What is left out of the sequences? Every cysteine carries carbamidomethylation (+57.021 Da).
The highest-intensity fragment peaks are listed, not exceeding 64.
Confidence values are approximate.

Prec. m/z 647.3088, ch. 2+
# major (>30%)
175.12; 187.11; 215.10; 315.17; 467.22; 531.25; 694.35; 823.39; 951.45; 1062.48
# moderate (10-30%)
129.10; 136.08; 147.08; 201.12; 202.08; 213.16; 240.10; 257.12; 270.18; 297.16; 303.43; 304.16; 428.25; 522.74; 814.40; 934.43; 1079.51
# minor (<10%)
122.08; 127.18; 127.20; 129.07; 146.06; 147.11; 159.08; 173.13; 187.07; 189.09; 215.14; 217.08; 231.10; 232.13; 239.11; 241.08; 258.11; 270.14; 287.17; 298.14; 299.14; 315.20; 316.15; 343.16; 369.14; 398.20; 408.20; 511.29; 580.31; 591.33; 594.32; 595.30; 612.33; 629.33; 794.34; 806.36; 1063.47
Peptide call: DVQQENIYER
Confidence: secure, 99%
Elemental formula: C54H84N16O21
Precursor mass error: +2.6 ppm
Observed mass: 1292.603 Da
Order not fixed by the main ion series: D1-V2
Interpreted peaks: 175.12 (y1); 304.16 (y2); 467.22 (y3); 580.31 (y4); 694.35 (y5); 823.39 (y6); 951.45 (y7); 1079.51 (y8); 215.10 (b2); 343.16 (b3); 806.36 (y6-NH3); 934.43 (y7-NH3); 1062.48 (y8-NH3); 531.25 (y8-H2O++); 187.11 (a2); 315.17 (a3); 240.10 (internal-QE-H2O); 257.12 (internal-QQ); 258.11 (internal-QE); 136.08 (Y immonium)

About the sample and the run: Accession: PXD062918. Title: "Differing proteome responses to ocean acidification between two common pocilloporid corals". Source species: Stylophora pistillata. Conditions of this sample: material: whole body tissue; treatment: seawater pCO2 ~480 ppm (control); time: 62 days; medium: seawater at 28 C; method: Q Exactive HF, label-free. Cleaved with trypsin. Ion dissociation was performed by HCD.